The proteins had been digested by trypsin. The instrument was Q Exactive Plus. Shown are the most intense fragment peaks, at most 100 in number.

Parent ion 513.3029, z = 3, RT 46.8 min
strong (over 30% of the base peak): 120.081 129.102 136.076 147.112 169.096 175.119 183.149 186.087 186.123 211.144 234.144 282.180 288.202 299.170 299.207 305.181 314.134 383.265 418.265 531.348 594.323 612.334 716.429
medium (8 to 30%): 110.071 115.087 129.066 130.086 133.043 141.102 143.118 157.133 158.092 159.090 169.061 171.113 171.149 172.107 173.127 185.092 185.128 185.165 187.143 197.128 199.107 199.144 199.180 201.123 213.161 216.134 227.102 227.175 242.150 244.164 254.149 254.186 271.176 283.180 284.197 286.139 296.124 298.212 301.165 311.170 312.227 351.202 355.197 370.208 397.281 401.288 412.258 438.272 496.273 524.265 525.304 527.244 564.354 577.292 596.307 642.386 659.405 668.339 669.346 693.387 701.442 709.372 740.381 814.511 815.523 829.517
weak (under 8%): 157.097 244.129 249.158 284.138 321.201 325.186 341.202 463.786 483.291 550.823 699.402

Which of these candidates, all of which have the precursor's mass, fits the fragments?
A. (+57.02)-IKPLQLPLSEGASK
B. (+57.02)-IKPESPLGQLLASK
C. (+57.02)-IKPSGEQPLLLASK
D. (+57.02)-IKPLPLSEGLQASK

The answer is B. b and y ions that find a matching peak: 5 for A, 14 for B, 10 for C and 5 for D.

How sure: good
Peaks accounted for:
- 147.112: y_1
- 234.144: y_2
- 305.181: y_3
- 418.265: y_4
- 531.348: y_5
- 659.405: y_6
- 716.429: y_7
- 829.517: y_8
- 463.786: y_9(2+)
- 171.113: b_1
- 299.207: b_2
- 525.304: b_4
- 612.334: b_5
- 355.197: b_6(2+)
- 129.102: y_1-18
- 130.086: y_1-17
- 216.134: y_2-18
- 201.123: y_4-17(2+)
- 642.386: y_6-17
- 321.201: y_6-18(2+)
- 699.402: y_7-17
- 282.180: b_2-17
- 141.102: b_2-18(2+)
- 254.149: b_4-18(2+)
- 594.323: b_5-18
- 143.118: a_1
- 296.124: internal PES-18
- 298.212: internal LLA
- 299.170: internal LGQ
- 314.134: internal PES